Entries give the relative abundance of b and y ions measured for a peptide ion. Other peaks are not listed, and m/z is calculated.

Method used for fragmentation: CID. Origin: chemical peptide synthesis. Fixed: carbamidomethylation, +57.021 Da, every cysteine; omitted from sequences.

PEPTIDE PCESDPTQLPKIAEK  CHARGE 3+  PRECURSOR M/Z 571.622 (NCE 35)
(1028.435 5) "b9"
(926.567 4) "y8"
(915.351 7) "b8"
(808.403 21) "y14++"
(798.508 6) "y7"
(787.293 3) "b7"
(783.877 7) "b14++"
(728.388 30) "y13++"
(719.356 11) "b13++"
(686.245 12) "b6"
(685.424 26) "y6"
(683.837 7) "b12++"
(663.867 12) "y12++"
(627.295 2) "b11++"
(620.351 3) "y11++"
(589.192 32) "b5"
(588.372 2) "y5"
(562.837 100) "y10++"
(514.311 8) "y9++"
(474.165 4) "b4"
(463.787 3) "y8++"
(460.277 2) "y4"
(399.758 3) "y7++"
(387.133 5) "b3"
(347.193 2) "y3"
(343.216 5) "y6++"
(258.091 7) "b2"

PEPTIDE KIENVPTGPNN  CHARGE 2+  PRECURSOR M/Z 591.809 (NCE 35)
(1054.516 11) "y10"
(1050.558 2) "b10"
(941.432 5) "y9"
(936.515 1) "b9"
(839.462 8) "b8"
(812.390 9) "y8"
(782.441 14) "b7"
(698.347 8) "y7"
(681.393 5) "b6"
(599.278 73) "y6"
(584.340 100) "b5"
(525.783 17) "b10++"
(502.226 8) "y5"
(485.272 10) "b4"
(420.235 3) "b8++"
(401.178 14) "y4"
(371.229 5) "b3"
(344.156 7) "y3"
(341.200 3) "b6++"
(247.104 1) "y2"
(242.186 2) "b2"

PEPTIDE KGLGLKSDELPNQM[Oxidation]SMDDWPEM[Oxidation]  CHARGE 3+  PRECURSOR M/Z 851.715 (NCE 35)
(1512.544 5) "y12"
(1213.021 2) "y21++"
(1194.546 32) "b21++"
(1184.511 2) "y20++"
(1173.390 2) "y9"
(1130.025 11) "b20++"
(1081.498 100) "b19++"
(1042.916 7) "y17++"
(1041.594 3) "b10"
(988.459 9) "b18++"
(928.510 1) "b9"
(873.432 2) "b16++"
(808.282 1) "y6"
(807.911 2) "b15++"
(799.467 2) "b8"
(764.395 2) "b14++"
(690.878 7) "b13++"
(684.440 2) "b7"
(626.848 2) "b12++"
(597.408 1) "b6"
(578.228 3) "y4"
(521.301 12) "b10++"
(469.313 3) "b5"
(392.149 24) "y3"
(295.096 1) "y2"

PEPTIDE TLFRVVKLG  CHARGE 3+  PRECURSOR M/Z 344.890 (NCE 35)
(466.308 35) "y8++"
(409.766 100) "y7++"
(215.139 20) "b2"
(189.123 2) "y2"

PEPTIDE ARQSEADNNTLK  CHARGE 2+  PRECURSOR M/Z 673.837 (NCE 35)
(1200.560 36) "b11"
(1119.528 7) "y10"
(1087.476 42) "b10"
(991.469 6) "y9"
(986.429 16) "b9"
(904.437 3) "y8"
(872.386 12) "b8"
(775.394 23) "y7"
(758.343 100) "b7"
(704.357 3) "y6"
(643.316 30) "b6"
(638.318 16) "y11++"
(600.784 7) "b11++"
(589.330 69) "y5"
(572.279 31) "b5"
(544.242 42) "b10++"
(496.238 5) "y9++"
(493.718 2) "b9++"
(452.722 4) "y8++"
(443.236 7) "b4"
(436.696 7) "b8++"
(361.245 4) "y3"
(352.682 1) "y6++"
(260.197 6) "y2"
(228.146 4) "b2"

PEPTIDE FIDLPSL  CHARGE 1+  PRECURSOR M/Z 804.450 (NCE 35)
(673.356 63) "b6"
(586.324 18) "b5"
(544.298 12) "y5"
(489.271 61) "b4"
(429.271 6) "y4"
(376.187 60) "b3"
(316.187 100) "y3"
(261.160 6) "b2"

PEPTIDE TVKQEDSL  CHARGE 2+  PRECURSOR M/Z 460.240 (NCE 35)
(818.425 1) "y7"
(788.378 17) "b7"
(719.357 100) "y6"
(701.346 26) "b6"
(591.262 5) "y5"
(586.320 7) "b5"
(409.716 1) "y7++"
(394.693 17) "b7++"
(351.177 2) "b6++"
(334.161 3) "y3"
(329.218 1) "b3"
(219.134 9) "y2"
(201.123 33) "b2"
(132.102 1) "y1"

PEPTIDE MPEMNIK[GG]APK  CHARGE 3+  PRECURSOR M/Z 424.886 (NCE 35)
(915.508 1) "y7"
(716.311 22) "b6"
(670.425 2) "y5"
(603.227 31) "b5"
(571.305 100) "y9++"
(563.773 4) "b9++"
(557.341 42) "y4"
(522.779 4) "y8++"
(515.246 5) "b8++"
(489.184 4) "b4"
(479.728 8) "b7++"
(458.258 2) "y7++"
(392.737 2) "y6++"
(358.143 5) "b3"
(335.716 10) "y5++"
(315.203 50) "y3"
(279.174 9) "y4++"
(244.166 24) "y2"
(229.101 1) "b2"
(147.113 4) "y1"